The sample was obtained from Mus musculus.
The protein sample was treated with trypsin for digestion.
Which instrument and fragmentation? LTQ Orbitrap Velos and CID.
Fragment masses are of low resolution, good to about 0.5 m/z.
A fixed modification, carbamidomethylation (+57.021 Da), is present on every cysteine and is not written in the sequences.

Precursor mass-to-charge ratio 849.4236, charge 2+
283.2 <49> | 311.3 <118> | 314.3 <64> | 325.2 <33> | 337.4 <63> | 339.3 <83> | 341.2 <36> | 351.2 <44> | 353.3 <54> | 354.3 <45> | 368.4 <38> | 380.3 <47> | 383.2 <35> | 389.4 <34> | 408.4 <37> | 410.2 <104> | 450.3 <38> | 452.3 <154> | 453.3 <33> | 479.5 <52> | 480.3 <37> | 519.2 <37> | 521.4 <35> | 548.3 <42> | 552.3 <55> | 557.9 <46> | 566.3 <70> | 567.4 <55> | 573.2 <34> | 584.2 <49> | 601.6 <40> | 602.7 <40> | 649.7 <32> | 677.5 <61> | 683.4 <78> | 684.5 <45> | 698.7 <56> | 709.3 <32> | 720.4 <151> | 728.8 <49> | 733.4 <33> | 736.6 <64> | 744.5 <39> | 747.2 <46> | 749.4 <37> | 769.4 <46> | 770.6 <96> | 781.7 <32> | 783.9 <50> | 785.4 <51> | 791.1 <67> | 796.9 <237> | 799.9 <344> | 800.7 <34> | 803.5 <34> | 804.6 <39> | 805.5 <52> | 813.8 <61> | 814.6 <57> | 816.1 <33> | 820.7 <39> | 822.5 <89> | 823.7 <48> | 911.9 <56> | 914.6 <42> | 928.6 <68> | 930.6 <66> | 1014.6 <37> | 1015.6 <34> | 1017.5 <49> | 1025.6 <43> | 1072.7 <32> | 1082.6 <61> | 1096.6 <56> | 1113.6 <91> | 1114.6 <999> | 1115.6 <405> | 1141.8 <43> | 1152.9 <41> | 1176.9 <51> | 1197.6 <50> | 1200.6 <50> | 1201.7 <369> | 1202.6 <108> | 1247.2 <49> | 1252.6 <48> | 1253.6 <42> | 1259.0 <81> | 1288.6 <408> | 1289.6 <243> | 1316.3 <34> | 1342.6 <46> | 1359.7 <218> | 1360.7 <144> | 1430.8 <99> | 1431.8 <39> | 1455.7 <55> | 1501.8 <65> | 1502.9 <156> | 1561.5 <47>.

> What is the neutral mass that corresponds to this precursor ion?
The calculation (m/z − 1.00728) × 2 returns 1696.833 Da.

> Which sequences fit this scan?
1. VPAAASSPSCSGSSPSLK[Label:13C(6)15N(2)]: confident

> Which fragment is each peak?
a4+ 311.3 | y3-H2O+ 337.4 | b4+ 339.3 | b5+ 410.2 | y4+ 452.3 | y4+ M+1 453.3 | y5-H2O+ 521.4 | b7-H2O+ 566.3 | y7+ 683.4 | y7+ M+1 684.5 | y8+ 770.6 | y17++ 799.9 | b10+ 928.6 | y9+ 930.6 | y10+ 1017.5 | b12+ 1072.7 | y11-H2O+ 1096.6 | y11+ 1114.6 | y11+ M+1 1115.6 | y12+ 1201.7 | y12+ M+1 1202.6 | y13+ 1288.6 | y13+ M+1 1289.6 | y14+ 1359.7 | y14+ M+1 1360.7 | y15+ or b16+ 1430.8 | y16+ 1501.8

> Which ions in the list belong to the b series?
b4, b5, b10 and b12.

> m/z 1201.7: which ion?
The peak at m/z 1201.7 comes from y12+, that is, the last 12 residues (SPSCSGSSPSLK), charge 1+.

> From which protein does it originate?
Glutamine and serine-rich protein 1 (Qser1, A0A338P6K9), residues 35 to 52.